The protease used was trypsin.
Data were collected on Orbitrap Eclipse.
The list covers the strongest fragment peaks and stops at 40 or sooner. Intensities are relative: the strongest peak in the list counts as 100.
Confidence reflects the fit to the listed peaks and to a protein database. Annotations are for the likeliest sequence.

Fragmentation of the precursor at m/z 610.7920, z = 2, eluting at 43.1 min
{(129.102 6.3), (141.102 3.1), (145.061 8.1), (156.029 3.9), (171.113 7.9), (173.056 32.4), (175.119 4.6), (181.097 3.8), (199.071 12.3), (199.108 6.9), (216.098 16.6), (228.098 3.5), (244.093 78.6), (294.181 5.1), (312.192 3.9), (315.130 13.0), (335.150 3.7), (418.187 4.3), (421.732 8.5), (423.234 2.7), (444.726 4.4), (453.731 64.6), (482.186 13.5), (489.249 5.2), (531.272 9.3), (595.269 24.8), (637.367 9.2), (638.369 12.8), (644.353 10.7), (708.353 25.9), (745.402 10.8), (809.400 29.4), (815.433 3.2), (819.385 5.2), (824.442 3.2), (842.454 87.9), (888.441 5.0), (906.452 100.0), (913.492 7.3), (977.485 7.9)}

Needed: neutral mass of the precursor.
Take the m/z, subtract 1.00728, multiply what remains by 2, and you get 1219.569 Da.

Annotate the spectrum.
y1 = 175.119 | y2 = 335.150 | y3 = 482.186 | y4 = 595.269 | y5 = 708.353 | y6 = 809.400 | y7 = 906.452 | y7^2 = 453.731 | y8 = 977.485 | y8^2 = 489.249 | b2 = 173.056 | b3 = 244.093 | b4 = 315.130 | y3-CH4SO = 418.187 | y4-CH4SO = 531.272 | y5-CH4SO = 644.353 | y6-CH4SO = 745.402 | y7-CH4SO = 842.454 | y7-H2O = 888.441 | y7-CH4SO^2 = 421.732 | y7-H2O^2 = 444.726 | y8-CH4SO = 913.492 | a2 = 145.061 | a3 = 216.098 | internal-PT-CO = 171.113 | internal-PT-H2O = 181.097 | internal-PT = 199.108 | internal-PTL-H2O = 294.181 | internal-PTL = 312.192

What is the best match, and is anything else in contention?
DGAAPTLIM(ox)C(cam)R, probability 99%